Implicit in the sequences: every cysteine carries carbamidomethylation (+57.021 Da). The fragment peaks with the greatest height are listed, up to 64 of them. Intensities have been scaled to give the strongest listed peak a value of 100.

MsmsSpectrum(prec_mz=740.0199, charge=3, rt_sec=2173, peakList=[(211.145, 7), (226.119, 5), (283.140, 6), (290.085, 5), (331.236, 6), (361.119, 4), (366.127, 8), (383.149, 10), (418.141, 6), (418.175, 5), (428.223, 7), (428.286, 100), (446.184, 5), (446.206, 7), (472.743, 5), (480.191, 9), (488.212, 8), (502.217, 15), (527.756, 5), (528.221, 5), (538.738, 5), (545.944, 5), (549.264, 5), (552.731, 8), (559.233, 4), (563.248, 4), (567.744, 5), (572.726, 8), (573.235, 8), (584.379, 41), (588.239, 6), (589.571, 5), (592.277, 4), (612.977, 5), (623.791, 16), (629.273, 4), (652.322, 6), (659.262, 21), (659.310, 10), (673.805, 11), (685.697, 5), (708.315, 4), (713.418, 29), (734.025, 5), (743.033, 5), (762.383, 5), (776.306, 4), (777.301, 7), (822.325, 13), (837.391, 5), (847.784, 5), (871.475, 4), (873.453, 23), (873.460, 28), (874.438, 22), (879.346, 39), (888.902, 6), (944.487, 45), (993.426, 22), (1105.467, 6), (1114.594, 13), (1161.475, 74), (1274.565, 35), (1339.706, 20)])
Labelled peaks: y3+ +LAK = 331.236; y4+ +P = 428.286; y6+ +GV = 584.379; y7+ +E = 713.418; y8+ +C = 873.453; y9+ +A = 944.487; y9++ = 472.743; y11+ +GL = 1114.594; y13+ +PQ = 1339.706; b3+ +MNH = 383.149; b5+ +FE = 659.262; b6+ +Y = 822.325; b7+ +G = 879.346; b9++ +PQ = 552.731; b10+ +G = 1161.475; b11+ +L = 1274.565; y8-H2O++ = 428.223; b3-NH3+ = 366.127; b8-NH3++ = 480.191; b10-NH3++ = 572.726; b11-NH3++ = 629.273; p-H2O+++ = 734.025; int(PL) = 211.145; int(PQ) = 226.119; int(GPQ) = 283.140; int(ACE) = 361.119; int(ACEG) = 418.141; int(YGPQ) = 446.206; int(NHFE) = 528.221
Call: MNHFEYGPQGLACEGVPLAK - 99%
PTMs: only the fixed ones | Precursor error: +1.4 ppm | Intensity explained: 68% | Backbone bonds with an ion: 12 of 19 | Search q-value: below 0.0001 | Protein match: Diaminopimelate decarboxylase (lysA, A0A0H3C9G7) | Precursor neutral mass: 2217.038 Da | Residues the ladder does not order: M1-H3, F4-E5, P8-Q9, G15-V16, L18-K20

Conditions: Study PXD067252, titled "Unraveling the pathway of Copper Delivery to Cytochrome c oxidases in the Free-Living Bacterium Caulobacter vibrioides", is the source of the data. Sampled organism(s): Caulobacter vibrioides NA1000. Experimental condition: strain: NA1000; material: whole cells. Protein cleavage by trypsin. Analysis was carried out on timsTOF Pro.